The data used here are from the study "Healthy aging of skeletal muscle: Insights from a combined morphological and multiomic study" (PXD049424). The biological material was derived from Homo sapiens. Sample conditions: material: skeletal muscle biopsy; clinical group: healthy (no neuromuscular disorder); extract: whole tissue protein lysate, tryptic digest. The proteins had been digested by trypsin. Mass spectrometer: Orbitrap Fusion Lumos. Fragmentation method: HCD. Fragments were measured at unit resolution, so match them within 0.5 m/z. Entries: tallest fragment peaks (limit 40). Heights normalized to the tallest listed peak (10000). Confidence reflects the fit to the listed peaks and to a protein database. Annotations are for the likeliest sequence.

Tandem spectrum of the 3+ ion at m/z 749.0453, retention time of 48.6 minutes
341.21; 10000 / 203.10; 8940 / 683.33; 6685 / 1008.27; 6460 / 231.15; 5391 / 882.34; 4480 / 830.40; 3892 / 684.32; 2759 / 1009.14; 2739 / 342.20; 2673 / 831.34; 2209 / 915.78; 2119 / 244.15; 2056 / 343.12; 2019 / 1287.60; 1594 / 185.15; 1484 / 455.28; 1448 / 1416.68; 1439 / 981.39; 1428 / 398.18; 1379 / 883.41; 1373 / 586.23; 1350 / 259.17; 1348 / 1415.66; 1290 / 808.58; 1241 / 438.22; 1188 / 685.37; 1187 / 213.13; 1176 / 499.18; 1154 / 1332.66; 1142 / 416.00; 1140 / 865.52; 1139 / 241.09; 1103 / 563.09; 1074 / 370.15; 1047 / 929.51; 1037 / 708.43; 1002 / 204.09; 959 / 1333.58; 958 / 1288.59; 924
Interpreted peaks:
* 244.15 = y2+
* 341.21 = y3+
* 455.28 = y4+
* 586.23 = y5+
* 683.33 = y6+
* 929.51 = y8+
* 1287.60 = y11+
* 808.58 = y14++
* 915.78 = y16++
* 1008.27 = y19++
* 231.15 = b2+
* 259.17 = b6++
* 438.22 = y4-NH3+
* 213.13 = b2-H2O+
* 398.18 = b5-H2O+
* 499.18 = b6-H2O+
* 203.10 = a2+
* 708.43 = y12++ or b14++
* 830.40 = y7+ or b9+
* 1415.66 = y12+ or b14+
* 684.32 = y6+ M+1
* 1288.59 = y11+ M+1
Leading candidate: TEGGATLTVKDDQVFPMNPPK, high
Calculated mass: 2244.1096 Da | Error: +2.0 ppm | Backbone bonds with an ion: 11 of 20 | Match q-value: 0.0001 | Precursor neutral mass: 2244.114 Da | Residues the ladder does not order: T1-E2, G3-A5, T8-K10, D11-Q13, V14-F15, P20-K21